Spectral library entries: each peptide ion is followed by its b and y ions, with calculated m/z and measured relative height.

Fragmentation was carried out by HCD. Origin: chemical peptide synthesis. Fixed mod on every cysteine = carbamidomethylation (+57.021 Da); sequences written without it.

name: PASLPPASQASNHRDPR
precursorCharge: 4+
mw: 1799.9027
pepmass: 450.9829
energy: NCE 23
peak_list:
  272.17: 999  # y2
  584.28: 430  # y10++
  466.27: 370  # b5
  369.21: 300  # b4
  510.59: 220  # b15+++
  619.80: 220  # y11++
  668.33: 180  # y12++
  540.77: 160  # y9++
  476.74: 150  # y8++
  389.86: 130  # y10+++
  634.36: 120  # b7
  478.24: 90  # y13+++
  441.22: 50  # y7++
  472.24: 50  # b14+++
  716.86: 50  # y13++
  169.10: 40  # b2
  256.13: 30  # b3
  175.12: 20  # y1
  360.85: 20  # y9+++
  445.89: 10  # y12+++
  721.39: 10  # b8

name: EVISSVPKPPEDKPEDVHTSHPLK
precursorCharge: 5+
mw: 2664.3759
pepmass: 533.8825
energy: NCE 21
peak_list:
  581.80: 999  # y10++
  459.76: 130  # y8++
  684.36: 130  # y18+++
  609.31: 60  # y16+++
  229.12: 30  # b2
  501.59: 30  # y13+++
  746.39: 30  # y20+++
  576.96: 20  # y15+++
  630.32: 20  # y11++
  775.40: 20  # y21+++
  147.11: 10  # y1
  717.38: 10  # y19+++
  913.46: 10  # y16++

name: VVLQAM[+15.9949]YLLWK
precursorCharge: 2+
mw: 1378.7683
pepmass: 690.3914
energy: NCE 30
peak_list:
  199.14: 999  # b2
  940.50: 869  # y7
  1181.64: 500  # y9
  1068.55: 450  # y8
  333.19: 360  # y2
  446.28: 220  # y3
  591.32: 220  # y9++
  869.46: 200  # y6
  147.11: 160  # y1
  312.23: 140  # b3
  722.42: 140  # y5
  559.36: 90  # y4
  534.78: 70  # y8++
  511.32: 40  # b5
  821.42: 40  # b7
  440.29: 30  # b4
  934.51: 30  # b8
  1280.71: 30  # y10
  435.23: 10  # y6++
  640.86: 10  # y10++
  658.36: 10  # b6
  1047.59: 10  # b9

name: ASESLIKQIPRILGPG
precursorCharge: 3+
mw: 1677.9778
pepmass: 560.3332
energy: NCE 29
peak_list:
  709.44: 999  # y7
  753.95: 979  # b14++
  173.09: 539  # y2
  760.96: 280  # y14++
  857.47: 240  # b8
  696.44: 220  # y13++
  230.11: 210  # y3
  725.44: 200  # b13++
  804.48: 200  # y15++
  159.08: 150  # b2
  612.36: 100  # b11++
  355.22: 90  # y7++
  668.90: 90  # b12++
  488.24: 80  # b5
  601.32: 80  # b6
  539.84: 70  # y10++
  950.58: 70  # y9
  429.24: 60  # b8++
  822.52: 60  # y8
  596.38: 50  # y11++
  729.41: 50  # b7
  375.15: 40  # b4
  652.92: 40  # y12++
  970.56: 40  # b9
  1078.67: 30  # y10
  288.12: 20  # b3
  343.20: 10  # y4